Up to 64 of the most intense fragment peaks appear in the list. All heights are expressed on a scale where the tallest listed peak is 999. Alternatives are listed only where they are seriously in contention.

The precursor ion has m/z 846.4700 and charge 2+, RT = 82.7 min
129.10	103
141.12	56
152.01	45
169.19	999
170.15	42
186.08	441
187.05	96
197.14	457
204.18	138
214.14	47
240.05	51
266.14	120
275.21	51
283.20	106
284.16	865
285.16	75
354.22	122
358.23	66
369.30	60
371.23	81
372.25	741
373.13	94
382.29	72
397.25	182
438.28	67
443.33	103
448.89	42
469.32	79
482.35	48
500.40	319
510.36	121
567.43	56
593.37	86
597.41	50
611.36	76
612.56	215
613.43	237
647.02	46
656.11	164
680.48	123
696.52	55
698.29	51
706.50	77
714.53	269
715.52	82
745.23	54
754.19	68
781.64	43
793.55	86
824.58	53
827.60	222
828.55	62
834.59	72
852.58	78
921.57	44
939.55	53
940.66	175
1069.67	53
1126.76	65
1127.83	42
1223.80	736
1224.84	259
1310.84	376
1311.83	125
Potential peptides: {"GQPVSPGELLTLGAPAGK": "99%"}
PTMs: none
Theoretical neutral mass: 1690.9254 Da
Precursor error: +0.0 ppm
Share of listed intensity explained: 66%
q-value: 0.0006
Neutral mass: 1690.925 Da
Stretches of unproven order: G1-Q2, G17-K18
Fragment assignments: y2 = 204.18, y3 = 275.21, y4 = 372.25, y5 = 443.33, y6 = 500.40, y7 = 613.43, y8 = 714.53, y9 = 827.60, y10 = 940.66, y11 = 1069.67, y12 = 1126.76, y13 = 1223.80, y13++ = 612.56, y14 = 1310.84, y14++ = 656.11, y16++ = 754.19, b2 = 186.08, b3 = 283.20, b4 = 382.29, b5 = 469.32, y1-H2O = 129.10, y6-H2O = 482.35, y14-H2O++ = 647.02, b2-NH3 = 169.19, b3-NH3 = 266.14, a4 or y4-H2O = 354.22, y4 13C = 373.13, y8 13C = 715.52, y9 13C = 828.55, y12 13C = 1127.83, y13 13C = 1224.84, y14 13C = 1311.83

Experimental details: The sample is from Fusarium oxysporum f. sp. lycopersici 4287. The sample: strain: 4287; extract: secreted proteins, 3 kDa cutoff concentrate, in-gel trypsin digest. The proteins were cleaved with trypsin. The experiment used LTQ Orbitrap Elite as its mass spectrometer. The fragment scans are low resolution (about ±0.5 m/z).